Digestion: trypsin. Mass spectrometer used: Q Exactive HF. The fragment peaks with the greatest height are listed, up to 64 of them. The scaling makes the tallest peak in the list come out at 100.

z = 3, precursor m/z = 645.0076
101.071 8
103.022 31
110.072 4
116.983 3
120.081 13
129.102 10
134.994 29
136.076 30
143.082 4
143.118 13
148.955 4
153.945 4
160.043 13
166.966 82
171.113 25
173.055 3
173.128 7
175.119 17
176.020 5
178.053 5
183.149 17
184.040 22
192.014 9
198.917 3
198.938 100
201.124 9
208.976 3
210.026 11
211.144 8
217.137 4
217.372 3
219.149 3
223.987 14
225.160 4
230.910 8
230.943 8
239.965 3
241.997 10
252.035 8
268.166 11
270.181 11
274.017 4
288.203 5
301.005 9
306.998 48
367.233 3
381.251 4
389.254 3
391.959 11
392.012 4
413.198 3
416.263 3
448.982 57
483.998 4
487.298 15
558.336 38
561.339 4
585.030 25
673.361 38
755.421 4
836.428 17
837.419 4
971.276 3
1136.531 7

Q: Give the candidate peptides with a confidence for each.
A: VAVFPIGIGDQYDAAQLR (firm)

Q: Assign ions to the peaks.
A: {"y1": 175.119, "y2": 288.203, "y3": 416.263, "y4": 487.298, "y5": 558.336, "y6": 673.361, "y7": 836.428, "y10": 1136.531, "b2": 171.113, "b3": 270.181, "a2": 143.118, "internal-PIG": 268.166, "internal-PIGI": 381.251, "immonium Q": 101.071, "immonium F": 120.081, "immonium Y": 136.076}